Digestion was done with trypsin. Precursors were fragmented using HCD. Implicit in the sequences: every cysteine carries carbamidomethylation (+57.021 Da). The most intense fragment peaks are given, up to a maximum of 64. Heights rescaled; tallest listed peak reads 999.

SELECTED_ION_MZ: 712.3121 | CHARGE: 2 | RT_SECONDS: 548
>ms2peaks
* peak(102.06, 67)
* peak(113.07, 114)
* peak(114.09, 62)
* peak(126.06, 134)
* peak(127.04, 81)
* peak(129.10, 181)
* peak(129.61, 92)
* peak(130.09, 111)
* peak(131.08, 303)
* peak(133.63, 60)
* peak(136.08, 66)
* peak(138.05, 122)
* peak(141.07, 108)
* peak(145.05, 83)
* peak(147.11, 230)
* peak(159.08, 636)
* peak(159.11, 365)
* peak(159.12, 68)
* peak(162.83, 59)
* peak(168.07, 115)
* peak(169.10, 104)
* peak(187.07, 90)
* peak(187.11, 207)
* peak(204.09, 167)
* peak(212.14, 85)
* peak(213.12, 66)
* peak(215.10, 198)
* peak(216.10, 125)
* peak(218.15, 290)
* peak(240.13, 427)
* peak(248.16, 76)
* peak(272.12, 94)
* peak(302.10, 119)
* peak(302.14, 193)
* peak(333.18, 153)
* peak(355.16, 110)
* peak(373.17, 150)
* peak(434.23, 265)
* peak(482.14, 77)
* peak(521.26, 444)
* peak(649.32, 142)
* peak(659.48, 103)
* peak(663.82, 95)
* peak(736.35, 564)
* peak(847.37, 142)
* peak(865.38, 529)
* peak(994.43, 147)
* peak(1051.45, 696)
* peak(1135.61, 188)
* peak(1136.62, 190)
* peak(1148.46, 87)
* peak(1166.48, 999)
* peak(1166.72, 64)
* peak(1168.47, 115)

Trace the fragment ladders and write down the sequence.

The precursor, m/z 712.3121 with charge state 2+, has neutral mass 1422.610 Da.

The y series is read from the C-terminus and starts from water plus a proton (19.018):
y1 147.11: +128.09 = K
y2 218.15: +71.04 = A
y3 333.18: +115.03 = D
y4 434.23: +101.05 = T
y5 521.26: +87.03 = S
y6 649.32: +128.06 = Q
y7 736.35: +87.03 = S
y8 865.38: +129.03 = E
y9 994.43: +129.05 = E
y10 1051.45: +57.02 = G
y11 1166.48: +115.03 = D
End of the y ladder to MH+: 257.14 = a gap consistent with E + K, or R + T

Start at 1.007 (a proton) and follow the b series from the N-terminus:
b2 159.08: +158.07 = a gap consistent with A + S, or G + T
b4 373.17: +214.09 = a gap consistent with D + V

Joining the ladders at b 159.08 and y 1166.48: 99.06 = V

Together the steps give {158.07}VDGEESQSTDAK, with each open stretch written as its mass.

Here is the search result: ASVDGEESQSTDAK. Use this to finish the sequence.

Gap 158.07 -> AS (158.069)
Total: 1422.611 Da calculated, 1422.610 Da from the precursor.

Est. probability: 99%
Annotation: 102.06 -> immonium E; 129.10 -> y1-H2O; 130.09 -> y1-NH3; 131.08 -> a2; 141.07 -> b2-H2O; 147.11 -> y1; 159.08 -> b2; 159.11 -> internal SV-CO; 169.10 -> internal SV-H2O; 187.07 -> internal GE; 187.11 -> internal SV; 215.10 -> internal VD; 216.10 -> internal SQ; 218.15 -> y2; 240.13 -> b3-H2O; 272.12 -> internal VDG; 302.10 -> internal DGE; 302.14 -> internal SVD; 333.18 -> y3; 355.16 -> b4-H2O; 373.17 -> b4; 434.23 -> y4; 521.26 -> y5; 649.32 -> y6; 736.35 -> y7; 847.37 -> y8-H2O; 865.38 -> y8; 994.43 -> y9; 1051.45 -> y10; 1148.46 -> y11-H2O; 1166.48 -> y11